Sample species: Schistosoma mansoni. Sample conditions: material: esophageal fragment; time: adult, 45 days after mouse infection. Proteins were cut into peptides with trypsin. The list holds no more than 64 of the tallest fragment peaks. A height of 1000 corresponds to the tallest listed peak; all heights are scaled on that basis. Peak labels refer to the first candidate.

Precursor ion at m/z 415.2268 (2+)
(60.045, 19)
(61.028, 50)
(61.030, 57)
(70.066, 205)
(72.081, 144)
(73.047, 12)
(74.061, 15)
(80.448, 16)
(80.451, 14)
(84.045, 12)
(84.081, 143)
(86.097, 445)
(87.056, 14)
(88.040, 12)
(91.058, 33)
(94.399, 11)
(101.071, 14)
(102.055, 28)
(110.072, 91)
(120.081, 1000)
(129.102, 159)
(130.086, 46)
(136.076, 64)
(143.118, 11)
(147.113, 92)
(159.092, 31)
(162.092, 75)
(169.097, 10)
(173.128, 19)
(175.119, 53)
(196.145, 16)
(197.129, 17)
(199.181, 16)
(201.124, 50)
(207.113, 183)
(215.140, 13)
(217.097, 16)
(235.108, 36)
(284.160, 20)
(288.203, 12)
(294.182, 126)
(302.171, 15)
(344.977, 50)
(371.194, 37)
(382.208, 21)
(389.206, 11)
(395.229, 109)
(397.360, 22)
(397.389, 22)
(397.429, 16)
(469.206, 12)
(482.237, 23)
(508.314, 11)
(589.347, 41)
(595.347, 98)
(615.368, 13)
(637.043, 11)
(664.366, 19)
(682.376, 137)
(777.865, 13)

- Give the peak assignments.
  60.045 = imm. S, 74.061 = imm. T, 84.081 = imm. K-NH3, 86.097 = imm. L/I, 120.081 = imm. F, 129.102 = y1-H2O+, 130.086 = y1-NH3+, 147.113 = y1+, 173.128 = internal SI-CO, 197.129 = internal IT-H2O, 201.124 = internal SI, 207.113 = a2+, 215.140 = internal IT, 217.097 = b2-H2O+, 235.108 = b2+, 284.160 = internal SIT-H2O, 294.182 = y2+, 302.171 = internal SIT, 389.206 = internal SSIT, 395.229 = y3+, 508.314 = y4+, 595.347 = y5+, 664.366 = y6-H2O+, 682.376 = y6+

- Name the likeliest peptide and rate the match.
  FSSITFK
Probability correct: 0.99
Other contenders: none found